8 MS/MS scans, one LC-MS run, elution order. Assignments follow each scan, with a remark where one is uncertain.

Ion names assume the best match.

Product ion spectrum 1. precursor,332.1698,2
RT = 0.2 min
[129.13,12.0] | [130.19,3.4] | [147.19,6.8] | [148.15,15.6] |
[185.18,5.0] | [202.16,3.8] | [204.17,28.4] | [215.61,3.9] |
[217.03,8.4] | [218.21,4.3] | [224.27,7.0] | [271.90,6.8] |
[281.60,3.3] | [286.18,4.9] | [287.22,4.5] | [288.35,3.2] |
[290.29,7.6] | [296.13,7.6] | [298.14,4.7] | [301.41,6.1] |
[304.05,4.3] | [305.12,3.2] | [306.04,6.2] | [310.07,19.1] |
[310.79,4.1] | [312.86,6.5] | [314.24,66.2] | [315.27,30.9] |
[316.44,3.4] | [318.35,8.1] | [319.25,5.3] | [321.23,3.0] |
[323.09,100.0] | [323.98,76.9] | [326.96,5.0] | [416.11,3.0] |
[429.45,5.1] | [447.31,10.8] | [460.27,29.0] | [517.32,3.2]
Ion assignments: none
Putative peptide: no confident match

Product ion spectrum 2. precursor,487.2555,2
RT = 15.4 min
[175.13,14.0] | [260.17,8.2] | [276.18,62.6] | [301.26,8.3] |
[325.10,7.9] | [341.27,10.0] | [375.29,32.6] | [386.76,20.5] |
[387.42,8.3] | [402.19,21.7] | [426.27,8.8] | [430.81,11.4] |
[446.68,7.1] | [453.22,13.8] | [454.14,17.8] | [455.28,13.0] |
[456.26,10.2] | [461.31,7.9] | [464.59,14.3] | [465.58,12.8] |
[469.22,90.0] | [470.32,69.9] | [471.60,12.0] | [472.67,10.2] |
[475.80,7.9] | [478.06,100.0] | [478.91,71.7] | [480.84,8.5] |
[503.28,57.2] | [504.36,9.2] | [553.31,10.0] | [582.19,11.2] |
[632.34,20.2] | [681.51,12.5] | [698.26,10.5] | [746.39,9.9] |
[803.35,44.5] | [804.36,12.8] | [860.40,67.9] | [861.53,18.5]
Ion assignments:
478.06 → p-H2O 2+
860.40 → y7
375.29 → y3
861.53 → y7 isotope
175.13 → y1
453.22 → b4-NH3
430.81 → y7 2+
582.19 → b5-NH3
341.27 → b3
Putative peptide: IAREEAER
Match probability: 0.50
Also possible: IGNADEKAR (0.15)

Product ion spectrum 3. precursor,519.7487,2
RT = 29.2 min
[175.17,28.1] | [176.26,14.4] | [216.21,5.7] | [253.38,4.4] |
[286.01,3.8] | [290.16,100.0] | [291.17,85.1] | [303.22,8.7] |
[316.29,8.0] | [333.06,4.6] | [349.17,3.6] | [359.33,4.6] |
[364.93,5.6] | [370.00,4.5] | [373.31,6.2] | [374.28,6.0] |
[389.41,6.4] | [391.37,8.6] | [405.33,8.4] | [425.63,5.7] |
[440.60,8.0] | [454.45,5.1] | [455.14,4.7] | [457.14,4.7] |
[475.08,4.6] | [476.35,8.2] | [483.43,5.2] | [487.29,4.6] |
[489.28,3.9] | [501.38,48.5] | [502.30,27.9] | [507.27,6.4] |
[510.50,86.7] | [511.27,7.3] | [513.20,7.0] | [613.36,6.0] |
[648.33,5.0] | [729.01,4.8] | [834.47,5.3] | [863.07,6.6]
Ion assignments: none
Putative peptide: no reliable match

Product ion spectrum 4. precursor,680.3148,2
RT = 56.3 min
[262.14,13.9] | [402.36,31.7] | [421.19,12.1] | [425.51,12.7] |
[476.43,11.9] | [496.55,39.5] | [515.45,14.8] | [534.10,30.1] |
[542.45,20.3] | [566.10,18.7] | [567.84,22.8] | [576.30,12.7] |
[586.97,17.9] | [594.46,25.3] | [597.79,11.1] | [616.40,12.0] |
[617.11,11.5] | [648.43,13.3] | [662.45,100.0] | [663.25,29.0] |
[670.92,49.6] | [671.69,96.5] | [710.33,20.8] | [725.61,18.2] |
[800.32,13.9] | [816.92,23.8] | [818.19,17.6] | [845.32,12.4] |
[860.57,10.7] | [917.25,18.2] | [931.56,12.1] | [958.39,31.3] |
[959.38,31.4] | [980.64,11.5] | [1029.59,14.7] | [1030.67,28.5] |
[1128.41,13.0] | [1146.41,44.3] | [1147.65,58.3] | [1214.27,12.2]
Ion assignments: none
Putative peptide: unknown

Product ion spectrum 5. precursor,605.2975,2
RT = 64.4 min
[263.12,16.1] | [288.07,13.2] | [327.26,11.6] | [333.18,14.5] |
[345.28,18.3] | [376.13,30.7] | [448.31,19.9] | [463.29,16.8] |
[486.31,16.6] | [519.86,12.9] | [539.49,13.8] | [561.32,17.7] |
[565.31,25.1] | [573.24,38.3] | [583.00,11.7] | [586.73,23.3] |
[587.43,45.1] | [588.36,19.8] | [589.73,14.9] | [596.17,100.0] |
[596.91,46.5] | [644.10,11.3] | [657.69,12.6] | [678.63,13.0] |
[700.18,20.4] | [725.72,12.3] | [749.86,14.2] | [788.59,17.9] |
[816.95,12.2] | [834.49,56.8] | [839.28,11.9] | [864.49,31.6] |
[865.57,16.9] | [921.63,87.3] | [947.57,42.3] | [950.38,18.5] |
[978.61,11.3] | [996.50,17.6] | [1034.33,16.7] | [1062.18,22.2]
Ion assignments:
596.17 → p-H2O 2+
834.49 → y6
947.57 → y7
376.13 → b3
263.12 → b2
Putative peptide: M[Oxidation]DITFYLYK
Match probability: 0.35
Also possible: n/a

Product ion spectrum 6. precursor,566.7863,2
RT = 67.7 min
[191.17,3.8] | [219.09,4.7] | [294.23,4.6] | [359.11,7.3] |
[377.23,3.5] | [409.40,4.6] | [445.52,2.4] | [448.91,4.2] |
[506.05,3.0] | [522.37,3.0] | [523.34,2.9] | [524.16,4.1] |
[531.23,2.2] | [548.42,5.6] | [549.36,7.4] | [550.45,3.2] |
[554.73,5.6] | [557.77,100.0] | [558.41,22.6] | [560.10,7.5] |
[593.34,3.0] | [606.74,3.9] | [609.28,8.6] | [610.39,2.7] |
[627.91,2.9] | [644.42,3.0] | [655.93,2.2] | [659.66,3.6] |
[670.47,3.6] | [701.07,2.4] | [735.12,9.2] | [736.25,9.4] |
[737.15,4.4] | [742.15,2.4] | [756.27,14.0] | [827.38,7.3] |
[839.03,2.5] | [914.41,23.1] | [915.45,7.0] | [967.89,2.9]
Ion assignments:
557.77 → p-H2O 2+
914.41 → y8
756.27 → y6
609.28 → y5
827.38 → y7
359.11 → b4-H2O
915.45 → y8 isotope
219.09 → b2
294.23 → y2
524.16 → b5
191.17 → a2
377.23 → b4
506.05 → b5-H2O
593.34 → b6-H2O
610.39 → y5 isotope
531.23 → y9 2+
Putative peptide: AFSAFSIDFK
Match probability: 0.99
Also possible: n/a

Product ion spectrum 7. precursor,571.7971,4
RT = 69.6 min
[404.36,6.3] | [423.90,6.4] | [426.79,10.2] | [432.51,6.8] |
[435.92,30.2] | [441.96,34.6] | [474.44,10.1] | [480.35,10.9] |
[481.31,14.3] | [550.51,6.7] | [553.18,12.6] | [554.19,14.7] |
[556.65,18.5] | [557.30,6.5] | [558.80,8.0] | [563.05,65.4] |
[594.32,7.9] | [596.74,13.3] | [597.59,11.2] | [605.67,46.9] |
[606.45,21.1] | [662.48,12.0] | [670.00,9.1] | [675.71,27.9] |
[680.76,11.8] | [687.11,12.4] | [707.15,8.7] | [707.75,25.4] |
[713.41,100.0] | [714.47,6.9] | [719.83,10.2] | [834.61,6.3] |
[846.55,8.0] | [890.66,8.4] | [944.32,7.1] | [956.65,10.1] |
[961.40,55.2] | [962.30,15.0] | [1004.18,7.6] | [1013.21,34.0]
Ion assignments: none
Putative peptide: unidentified

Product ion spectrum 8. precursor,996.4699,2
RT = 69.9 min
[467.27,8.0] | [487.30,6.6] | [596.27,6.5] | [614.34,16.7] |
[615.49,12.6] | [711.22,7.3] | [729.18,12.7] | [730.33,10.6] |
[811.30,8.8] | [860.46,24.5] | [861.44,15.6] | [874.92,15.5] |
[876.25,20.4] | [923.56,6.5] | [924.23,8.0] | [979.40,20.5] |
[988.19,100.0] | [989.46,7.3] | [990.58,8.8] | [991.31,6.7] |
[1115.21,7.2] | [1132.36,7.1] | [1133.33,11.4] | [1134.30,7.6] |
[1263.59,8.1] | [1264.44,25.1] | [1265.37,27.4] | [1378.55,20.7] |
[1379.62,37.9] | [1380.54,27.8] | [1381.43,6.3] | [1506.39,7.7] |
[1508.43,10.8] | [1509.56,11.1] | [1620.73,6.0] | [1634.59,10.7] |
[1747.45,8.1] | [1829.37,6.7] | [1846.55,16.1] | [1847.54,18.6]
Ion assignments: none
Putative peptide: unassigned

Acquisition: Cell pellets sonicated, proteins separated by SDS-PAGE with in-gel digestion, or S-Trap plus basic pH reversed-phase fractionation for pairwise pellets; supernatants enriched with StrataClean beads then gel. C18 nanoLC, CID data-dependent MS/MS on LTQ Orbitrap, Velos Pro or Elite. The digest was prepared with trypsin. Fragmentation mode: CID. Fragment tolerance: 0.5 m/z.